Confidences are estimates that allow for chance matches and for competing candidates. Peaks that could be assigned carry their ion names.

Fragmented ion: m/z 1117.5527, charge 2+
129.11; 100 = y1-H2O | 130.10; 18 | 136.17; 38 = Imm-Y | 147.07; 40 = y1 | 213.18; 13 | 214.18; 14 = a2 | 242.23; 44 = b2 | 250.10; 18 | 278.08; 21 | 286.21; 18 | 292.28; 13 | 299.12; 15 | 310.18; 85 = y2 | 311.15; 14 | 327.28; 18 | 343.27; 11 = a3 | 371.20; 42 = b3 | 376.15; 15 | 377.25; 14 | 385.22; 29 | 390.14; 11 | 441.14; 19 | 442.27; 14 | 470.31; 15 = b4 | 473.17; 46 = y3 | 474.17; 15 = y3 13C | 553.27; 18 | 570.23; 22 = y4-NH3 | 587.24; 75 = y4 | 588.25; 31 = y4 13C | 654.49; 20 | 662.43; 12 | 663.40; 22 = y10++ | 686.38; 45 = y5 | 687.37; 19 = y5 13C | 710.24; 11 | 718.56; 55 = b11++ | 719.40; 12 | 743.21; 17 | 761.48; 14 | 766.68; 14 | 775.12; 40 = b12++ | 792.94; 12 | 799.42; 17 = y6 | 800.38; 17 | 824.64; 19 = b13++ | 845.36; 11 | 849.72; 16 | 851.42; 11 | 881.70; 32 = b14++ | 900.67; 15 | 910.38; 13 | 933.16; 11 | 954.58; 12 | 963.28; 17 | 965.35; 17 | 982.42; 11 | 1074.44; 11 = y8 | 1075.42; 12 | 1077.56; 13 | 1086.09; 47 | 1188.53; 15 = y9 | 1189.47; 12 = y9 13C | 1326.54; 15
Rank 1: LKEVM[Oxidation]EYHNFQLVNYYK, probability 0.99
Share of listed intensity explained: 58%
Backbone bonds with an ion: 12 of 16
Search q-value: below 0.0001
Measured neutral mass: 2233.091 Da

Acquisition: Sample: Salmonella phage SPN3US. Sample conditions: material: cells; medium: M9CA medium with glucose. The digestion used trypsin. Data acquired on Orbitrap Fusion Lumos. Expect fragment mass errors of up to 0.5 m/z.